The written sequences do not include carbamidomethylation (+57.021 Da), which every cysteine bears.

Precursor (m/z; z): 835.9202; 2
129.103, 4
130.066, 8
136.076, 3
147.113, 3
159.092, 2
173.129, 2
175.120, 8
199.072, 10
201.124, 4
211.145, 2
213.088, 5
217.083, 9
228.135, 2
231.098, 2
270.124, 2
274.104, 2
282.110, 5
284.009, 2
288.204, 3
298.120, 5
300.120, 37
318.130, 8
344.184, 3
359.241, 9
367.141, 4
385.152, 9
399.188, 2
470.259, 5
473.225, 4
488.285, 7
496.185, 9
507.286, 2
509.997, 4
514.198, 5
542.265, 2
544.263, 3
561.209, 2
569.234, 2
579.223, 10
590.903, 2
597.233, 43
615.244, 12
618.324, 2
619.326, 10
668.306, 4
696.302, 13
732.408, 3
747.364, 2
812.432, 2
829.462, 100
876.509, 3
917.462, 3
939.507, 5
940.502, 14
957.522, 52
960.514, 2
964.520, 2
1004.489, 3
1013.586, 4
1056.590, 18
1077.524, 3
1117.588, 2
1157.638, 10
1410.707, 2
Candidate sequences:
1. (-17.03)-QWSETVQPIMEALR: confident, 99%
Chemical formula: C74H115N19O23S
Mass error: +7.4 ppm
Share of listed intensity explained: 82%
Backbone bonds with an ion: 12 of 13
Annotation:
159.092: imm(W)
173.129: internal TV-CO
175.120: y1
199.072: internal SE-H2O
201.124: internal TV
211.145: internal PI
213.088: internal ET-H2O
217.083: internal SE
228.135: internal VQ
231.098: internal ET
270.124: a2
288.204: y2
298.120: b2
300.120: internal SET-H2O
318.130: internal SET
359.241: y3
367.141: b3-H2O
385.152: b3
470.259: y8-H2O²⁺
488.285: y4
496.185: b4-H2O
514.198: b4
542.265: internal PIMEA
597.233: b5-H2O
615.244: b5
619.326: y5
696.302: b6-H2O
732.408: y6
812.432: y7-NH3
829.462: y7
939.507: y8-H2O
940.502: y8-NH3
957.522: y8
1056.590: y9
1157.638: y10

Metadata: In terms of species, the sample is from Homo sapiens. Fragmentation was carried out by HCD.